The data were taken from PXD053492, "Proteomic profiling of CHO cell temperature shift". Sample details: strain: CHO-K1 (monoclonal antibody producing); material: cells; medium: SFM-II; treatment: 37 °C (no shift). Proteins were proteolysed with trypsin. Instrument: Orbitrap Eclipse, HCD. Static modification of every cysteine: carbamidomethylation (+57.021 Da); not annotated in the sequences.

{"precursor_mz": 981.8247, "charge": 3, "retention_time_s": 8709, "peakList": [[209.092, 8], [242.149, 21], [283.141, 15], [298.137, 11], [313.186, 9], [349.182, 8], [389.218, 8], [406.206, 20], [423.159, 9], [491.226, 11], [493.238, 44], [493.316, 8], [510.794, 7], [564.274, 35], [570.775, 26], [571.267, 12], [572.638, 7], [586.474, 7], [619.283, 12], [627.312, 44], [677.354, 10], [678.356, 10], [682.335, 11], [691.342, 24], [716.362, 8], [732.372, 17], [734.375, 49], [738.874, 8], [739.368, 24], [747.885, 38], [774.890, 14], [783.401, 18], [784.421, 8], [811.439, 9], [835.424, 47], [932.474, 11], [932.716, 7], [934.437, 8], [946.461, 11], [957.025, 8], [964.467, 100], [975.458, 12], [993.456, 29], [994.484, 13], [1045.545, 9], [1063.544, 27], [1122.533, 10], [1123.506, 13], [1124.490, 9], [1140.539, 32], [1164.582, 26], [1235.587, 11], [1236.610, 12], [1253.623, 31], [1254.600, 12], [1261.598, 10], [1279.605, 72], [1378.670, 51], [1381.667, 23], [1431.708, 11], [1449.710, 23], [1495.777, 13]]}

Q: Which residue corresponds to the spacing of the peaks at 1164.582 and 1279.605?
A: That is a gap of 115.023, so it matches aspartate (D) (residue mass 115.027).

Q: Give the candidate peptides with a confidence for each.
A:
#1 QPPGQQLDEFLQLAVDTVETGLASGSSR (confidence 0.99)

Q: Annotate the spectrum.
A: 349.18 is y3 +SSR | 406.21 is y4 +G | 493.24 is y5 +S | 564.27 is y6 +A | 677.35 is y7 +L | 734.38 is y8 +G | 835.42 is y9 +T | 964.47 is y10 +E | 1063.54 is y11 +V | 1164.58 is y12 +T | 1279.61 is y13 +D | 1378.67 is y14 +V | 1449.71 is y15 +A | 993.46 is b9 | 1140.54 is b10 +F | 1253.62 is b11 +L | 1381.67 is b12 +Q | 716.36 is y8-H2O | 946.46 is y10-H2O | 1261.60 is y13-H2O | 1431.71 is y15-H2O | 209.09 is b2-NH3 | 491.23 is b5-NH3 | 619.28 is b6-NH3 | 732.37 is b7-NH3 | 975.46 is b9-H2O | 1122.53 is b10-H2O | 1123.51 is b10-NH3 | 1235.59 is b11-H2O | 1236.61 is b11-NH3 | 242.15 is int. QL | 283.14 is int. PGQ | 313.19 is int. QLA | 389.22 is int. FLQ

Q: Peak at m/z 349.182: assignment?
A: The ion observed at m/z 349.182 is y3. It represents the last 3 residues (SSR), charge 1+.